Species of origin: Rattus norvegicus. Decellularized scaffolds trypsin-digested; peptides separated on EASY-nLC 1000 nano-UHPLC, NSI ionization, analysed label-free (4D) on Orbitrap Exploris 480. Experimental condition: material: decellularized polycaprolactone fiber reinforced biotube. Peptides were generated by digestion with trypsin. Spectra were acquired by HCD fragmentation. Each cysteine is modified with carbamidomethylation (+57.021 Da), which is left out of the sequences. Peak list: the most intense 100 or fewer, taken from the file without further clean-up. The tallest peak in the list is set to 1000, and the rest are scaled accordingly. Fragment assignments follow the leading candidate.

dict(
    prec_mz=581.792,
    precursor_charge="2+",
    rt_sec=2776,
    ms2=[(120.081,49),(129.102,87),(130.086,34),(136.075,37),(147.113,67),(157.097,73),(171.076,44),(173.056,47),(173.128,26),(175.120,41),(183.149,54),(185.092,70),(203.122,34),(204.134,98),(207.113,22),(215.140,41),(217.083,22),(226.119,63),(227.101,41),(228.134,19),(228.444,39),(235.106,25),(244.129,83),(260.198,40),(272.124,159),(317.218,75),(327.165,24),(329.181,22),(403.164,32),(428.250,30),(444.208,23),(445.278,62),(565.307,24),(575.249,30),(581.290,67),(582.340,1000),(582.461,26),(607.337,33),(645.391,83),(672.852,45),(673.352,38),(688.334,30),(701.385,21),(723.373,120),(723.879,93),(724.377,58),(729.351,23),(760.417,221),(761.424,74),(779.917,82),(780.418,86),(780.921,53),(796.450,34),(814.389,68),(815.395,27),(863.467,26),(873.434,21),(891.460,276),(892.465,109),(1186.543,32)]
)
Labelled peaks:
147.113: y1 +K
204.134: y2 +G
317.218: y3 +I
445.278: y4 +Q
645.391: y6 +TV
760.417: y7 +D
891.460: y8 +M
173.056: b2 +N[+0.9840]G
272.124: b3 +V
403.164: b4 +M
129.102: y1-H2O
130.086: y1-NH3
428.250: y4-NH3
244.129: a3
157.097: internal GV
217.083: internal DT
228.134: internal VQ
329.181: internal TVQ
444.208: internal DTVQ
761.424: y7 13C
892.465: y8 13C
Proposed sequence: N[+0.9840]GVMDTVQIGK [very strong, 98%]
PTMs: deamidation on N1 | Chemical formula: C48H83N13O18S | Calculated mass: 1161.5700 Da | Bond coverage: 8 of 10 | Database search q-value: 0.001 | Observed mass: 1161.569 Da